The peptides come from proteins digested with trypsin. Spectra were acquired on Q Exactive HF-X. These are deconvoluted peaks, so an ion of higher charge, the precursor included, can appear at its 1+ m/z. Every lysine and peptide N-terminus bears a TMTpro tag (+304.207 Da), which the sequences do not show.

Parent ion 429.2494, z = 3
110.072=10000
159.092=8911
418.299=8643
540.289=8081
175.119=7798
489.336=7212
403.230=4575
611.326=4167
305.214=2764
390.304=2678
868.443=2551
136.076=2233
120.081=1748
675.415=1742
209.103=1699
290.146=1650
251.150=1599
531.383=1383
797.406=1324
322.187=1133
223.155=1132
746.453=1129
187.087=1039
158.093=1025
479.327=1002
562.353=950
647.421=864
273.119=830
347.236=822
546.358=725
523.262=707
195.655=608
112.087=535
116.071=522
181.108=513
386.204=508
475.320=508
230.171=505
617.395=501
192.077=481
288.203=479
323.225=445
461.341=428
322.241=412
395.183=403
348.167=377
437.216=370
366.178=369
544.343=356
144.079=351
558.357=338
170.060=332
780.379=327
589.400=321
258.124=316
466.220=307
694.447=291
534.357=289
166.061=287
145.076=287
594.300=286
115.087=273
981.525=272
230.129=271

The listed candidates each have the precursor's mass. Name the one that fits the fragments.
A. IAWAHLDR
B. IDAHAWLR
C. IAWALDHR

A

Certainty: confident
Assigned peaks: H immonium 110.072, R-NH3 immonium 112.087, y1-NH3 158.093, W immonium 159.092, y1 175.119, int(AH-CO) 181.108, int(AH) 209.103, int(HL-CO) 223.155, int(AW-CO) 230.129, int(HL) 251.150, int(AW) 258.124, y2-NH3 273.119, y2 290.146, tag ion 305.214, int(AHL) 322.187, int(HLD) 366.178, y3-NH3 386.204, a1 390.304, int(WAH) 395.183, y3 403.230, b1 418.299, int(AHLD) 437.216, a2 461.341, int(AWAH) 466.220, b2 489.336, y4-NH3 523.262, y4 540.289, y5-NH3 594.300, y5 611.326, a3 647.421, b3 675.415, b4 746.453, y6-NH3 780.379, y6 797.406, y7 868.443